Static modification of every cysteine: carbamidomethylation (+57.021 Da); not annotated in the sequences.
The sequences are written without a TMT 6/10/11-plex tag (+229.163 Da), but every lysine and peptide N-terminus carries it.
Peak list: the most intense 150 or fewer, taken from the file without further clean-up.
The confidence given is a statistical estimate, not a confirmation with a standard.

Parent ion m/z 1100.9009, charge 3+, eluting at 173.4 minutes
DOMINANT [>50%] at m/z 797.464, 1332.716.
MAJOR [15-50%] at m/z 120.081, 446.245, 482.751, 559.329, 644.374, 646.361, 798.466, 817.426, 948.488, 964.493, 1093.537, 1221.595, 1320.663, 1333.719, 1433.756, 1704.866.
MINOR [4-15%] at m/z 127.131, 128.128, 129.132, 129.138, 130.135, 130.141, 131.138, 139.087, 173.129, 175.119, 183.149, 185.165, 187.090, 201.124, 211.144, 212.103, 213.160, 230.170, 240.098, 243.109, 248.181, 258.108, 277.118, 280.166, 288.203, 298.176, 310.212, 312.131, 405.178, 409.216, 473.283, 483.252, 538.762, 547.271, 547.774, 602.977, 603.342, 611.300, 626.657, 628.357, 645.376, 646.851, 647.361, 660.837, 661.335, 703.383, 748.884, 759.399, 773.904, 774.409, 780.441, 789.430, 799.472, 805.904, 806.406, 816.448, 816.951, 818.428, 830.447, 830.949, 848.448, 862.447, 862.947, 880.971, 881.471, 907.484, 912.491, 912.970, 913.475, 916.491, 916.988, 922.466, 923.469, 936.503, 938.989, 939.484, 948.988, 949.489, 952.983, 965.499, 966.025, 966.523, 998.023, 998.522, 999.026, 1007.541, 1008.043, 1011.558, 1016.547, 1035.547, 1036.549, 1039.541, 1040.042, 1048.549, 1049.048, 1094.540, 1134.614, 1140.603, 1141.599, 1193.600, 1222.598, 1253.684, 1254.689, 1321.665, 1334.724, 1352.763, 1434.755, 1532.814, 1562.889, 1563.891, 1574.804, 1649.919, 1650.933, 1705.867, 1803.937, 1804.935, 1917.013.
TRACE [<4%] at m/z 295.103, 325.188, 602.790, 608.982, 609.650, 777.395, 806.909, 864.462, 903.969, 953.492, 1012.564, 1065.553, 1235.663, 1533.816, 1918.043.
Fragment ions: y1 175.119, y2 288.203, y5 644.374, y6 759.399, y7 922.466, y8 1035.547, y9 1134.614, y10 1235.663, y11 1332.716, b2 446.245, b3 559.329, b4 646.361, b5 703.383, b6 817.426, b7 964.493, b8 1093.537, b9 1221.595, b10 1320.663, b11 1433.756, b12 1532.814, y13-H2O(2+) 773.904, y15-CH4SO 1704.866, y16-CH4SO 1803.937, y17-CH4SO 1917.013, b4-H2O 628.357, a6 789.430, a7 936.503, a9 1193.600, internal LS-CO 173.129, internal VI-CO 185.165, internal LS 201.124, internal VI 213.160, internal EQ-H2O 240.098, internal EQ 258.108, internal FE 277.118, internal PTV-H2O 280.166, internal PTV 298.176, internal FEQ 405.178, imm F 120.081, cleaved tag 230.170, reporter ion 127.131, reporter ion 128.128, reporter ion 129.132, reporter ion 129.138, reporter ion 130.135, reporter ion 130.141, reporter ion 131.138, y5 isotope 645.376, b4 isotope 647.361, y13-H2O(2+) isotope 774.409, b6 isotope 818.428, y7 isotope 923.469, b7 isotope 965.499, y8 isotope 1036.549, b8 isotope 1094.540, b9 isotope 1222.598, b10 isotope 1321.665, y11 isotope 1333.719, y11 2nd isotope 1334.724, b11 isotope 1434.755, b12 isotope 1533.816, y15-CH4SO isotope 1705.867, y16-CH4SO isotope 1804.935
Putative peptide: SELSGNFEQVIVGM[Oxidation]MTPTVLYDVQELR
How sure: 50%
Other contenders: SELSGNFEQVIVGMM[Oxidation]TPTVLYDVQELR (40%)
These differ only in where the modification sits.
From protein: Annexin A4 (ANXA4, P09525); Position in protein: 70-96; Species: Homo sapiens

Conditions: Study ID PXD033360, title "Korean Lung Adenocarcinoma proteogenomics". The sample derives from Homo sapiens. Proteolytic enzyme: trypsin. MS instrument: Q Exactive | fragmentation: HCD.